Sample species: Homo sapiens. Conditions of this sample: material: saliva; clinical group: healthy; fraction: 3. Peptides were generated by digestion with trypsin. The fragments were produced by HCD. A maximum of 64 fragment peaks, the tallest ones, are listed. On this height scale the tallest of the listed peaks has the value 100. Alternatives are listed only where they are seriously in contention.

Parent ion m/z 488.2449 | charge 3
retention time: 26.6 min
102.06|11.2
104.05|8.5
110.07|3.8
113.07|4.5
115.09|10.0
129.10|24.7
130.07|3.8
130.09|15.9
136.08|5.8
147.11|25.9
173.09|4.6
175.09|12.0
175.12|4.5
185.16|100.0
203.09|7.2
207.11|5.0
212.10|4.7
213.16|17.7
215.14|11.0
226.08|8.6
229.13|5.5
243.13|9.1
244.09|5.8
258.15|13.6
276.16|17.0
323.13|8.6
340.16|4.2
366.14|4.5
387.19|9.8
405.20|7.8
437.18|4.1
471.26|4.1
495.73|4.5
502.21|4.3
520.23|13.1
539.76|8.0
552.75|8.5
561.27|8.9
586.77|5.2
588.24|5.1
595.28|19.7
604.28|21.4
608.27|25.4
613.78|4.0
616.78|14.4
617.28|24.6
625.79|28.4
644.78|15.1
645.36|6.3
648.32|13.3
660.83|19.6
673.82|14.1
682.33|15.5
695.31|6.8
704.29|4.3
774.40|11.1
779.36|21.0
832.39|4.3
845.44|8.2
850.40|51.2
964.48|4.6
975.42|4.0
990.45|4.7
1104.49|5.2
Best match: VIEN[Deamidated]RAMKDEEK [favoured, 70%]; else VIENR[Deamidated]AMKDEEK [outside chance, 30%]
Peak identities (top candidate):
102.06|11.2 "immonium E"
104.05|8.5 "immonium M"
110.07|3.8 "unassigned"
113.07|4.5 "unassigned"
115.09|10.0 "unassigned"
129.10|24.7 "y1-H2O"
130.07|3.8 "y2-NH3^2+"
130.09|15.9 "y1-NH3"
136.08|5.8 "unassigned"
147.11|25.9 "y1"
173.09|4.6 "unassigned"
175.09|12.0 "int AM-CO"
175.12|4.5 "unassigned"
185.16|100.0 "a2"
203.09|7.2 "int AM"
207.11|5.0 "unassigned"
212.10|4.7 "unassigned"
213.16|17.7 "b2"
215.14|11.0 "int IE-CO"
226.08|8.6 "unassigned"
229.13|5.5 "unassigned"
243.13|9.1 "int IE"
244.09|5.8 "unassigned"
258.15|13.6 "y2-H2O"
276.16|17.0 "y2"
323.13|8.6 "unassigned"
340.16|4.2 "unassigned"
366.14|4.5 "unassigned"
387.19|9.8 "y3-H2O"
405.20|7.8 "y3"
437.18|4.1 "unassigned"
471.26|4.1 "unassigned"
495.73|4.5 "unassigned"
502.21|4.3 "y4-H2O"
520.23|13.1 "y4"
539.76|8.0 "unassigned"
552.75|8.5 "y9-NH3^2+"
561.27|8.9 "y9^2+"
586.77|5.2 "unassigned"
588.24|5.1 "unassigned"
595.28|19.7 "unassigned"
604.28|21.4 "unassigned"
608.27|25.4 "unassigned"
613.78|4.0 "unassigned"
616.78|14.4 "y10-H2O^2+"
617.28|24.6 "y10-NH3^2+"
625.79|28.4 "y10^2+"
644.78|15.1 "unassigned"
645.36|6.3 "unassigned"
648.32|13.3 "y5"
660.83|19.6 "unassigned"
673.82|14.1 "y11-NH3^2+"
682.33|15.5 "y11^2+"
695.31|6.8 "unassigned"
704.29|4.3 "unassigned"
774.40|11.1 "unassigned"
779.36|21.0 "y6"
832.39|4.3 "y7-H2O"
845.44|8.2 "unassigned"
850.40|51.2 "y7"
964.48|4.6 "unassigned"
975.42|4.0 "unassigned"
990.45|4.7 "unassigned"
1104.49|5.2 "y9-NH3"